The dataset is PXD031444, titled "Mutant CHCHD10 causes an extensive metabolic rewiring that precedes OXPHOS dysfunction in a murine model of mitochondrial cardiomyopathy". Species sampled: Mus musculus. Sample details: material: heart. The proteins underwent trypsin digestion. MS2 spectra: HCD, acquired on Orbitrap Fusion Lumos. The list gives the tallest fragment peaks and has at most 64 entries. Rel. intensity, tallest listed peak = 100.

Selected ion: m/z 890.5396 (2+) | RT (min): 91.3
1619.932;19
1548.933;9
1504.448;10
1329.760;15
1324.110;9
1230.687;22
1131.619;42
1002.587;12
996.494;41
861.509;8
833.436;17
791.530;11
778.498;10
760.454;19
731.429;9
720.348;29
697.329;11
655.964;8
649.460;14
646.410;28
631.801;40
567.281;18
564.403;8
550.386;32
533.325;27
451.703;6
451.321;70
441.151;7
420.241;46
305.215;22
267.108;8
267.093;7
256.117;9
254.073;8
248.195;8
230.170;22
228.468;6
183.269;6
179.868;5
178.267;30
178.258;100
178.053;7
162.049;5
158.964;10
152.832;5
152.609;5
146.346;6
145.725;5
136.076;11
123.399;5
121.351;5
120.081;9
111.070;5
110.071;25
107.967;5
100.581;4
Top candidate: [TMTpro]-DLLNELEVVK[TMTpro] (prob. 99%)
Elemental formula: C68[13C]14H140N14[15N]4O24
Calculated mass: 1779.0639 Da
Bonds covered: 8 of 9
Source protein: Filamin-A-interacting protein 1 (Filip1, Q9CS72)
Protein positions: 465-474
Taxon: Mus musculus
Observed mass: 1779.065 Da
Residues the ladder does not order: E5-L6
Assigned peaks:
- y(1), 451.321
- b(1), 420.241
- b(7), 1131.619
- y(2), 550.386
- b(3), 646.410
- b(2), 533.325
- intact tag, 305.215
- b(8), 1230.687
- b(4), 760.454
- b(9), 1329.760
- y(3), 649.460
- b(6), 1002.587
- y(4), 778.498